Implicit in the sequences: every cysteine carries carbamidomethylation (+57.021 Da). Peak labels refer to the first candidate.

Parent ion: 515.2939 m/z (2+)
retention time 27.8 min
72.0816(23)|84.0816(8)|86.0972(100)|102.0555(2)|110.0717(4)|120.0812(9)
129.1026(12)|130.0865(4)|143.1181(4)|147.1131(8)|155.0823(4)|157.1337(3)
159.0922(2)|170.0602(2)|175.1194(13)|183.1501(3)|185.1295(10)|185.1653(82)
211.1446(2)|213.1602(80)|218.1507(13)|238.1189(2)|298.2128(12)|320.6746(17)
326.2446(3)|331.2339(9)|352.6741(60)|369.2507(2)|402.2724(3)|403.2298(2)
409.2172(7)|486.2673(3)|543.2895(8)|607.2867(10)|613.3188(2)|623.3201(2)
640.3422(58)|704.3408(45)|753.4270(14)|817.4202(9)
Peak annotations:
m/z 175.1194: y1
m/z 403.2298: y3
m/z 607.2867: y5
m/z 704.3408: y6
m/z 352.6741: y6^2+
m/z 817.4202: y7
m/z 409.2172: y7^2+
m/z 213.1602: b2
m/z 326.2446: b3
m/z 486.2673: y4-CH4SO
m/z 543.2895: y5-CH4SO
m/z 640.3422: y6-CH4SO
m/z 320.6746: y6-CH4SO^2+
m/z 753.4270: y7-CH4SO
m/z 185.1653: a2
m/z 155.0823: internal PG
m/z 183.1501: internal LP-CO
m/z 211.1446: internal LP
m/z 72.0816: V immonium
m/z 86.0972: L/I immonium
m/z 102.0555: E immonium
Rank 1: LVLPGM(+15.99)VER, medium or IVLPGM(+15.99)VER, very low
The I/L forms fit the peaks equally well.
Observed mass: 1028.573 Da

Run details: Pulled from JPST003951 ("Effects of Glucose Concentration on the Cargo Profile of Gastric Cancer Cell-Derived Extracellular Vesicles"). The sample comes from Mus musculus. Recorded for this sample: strain: GAN-KP gastric cancer cells; material: extracellular vesicles from conditioned medium. Proteins were cut into peptides with trypsin. Run on Q Exactive.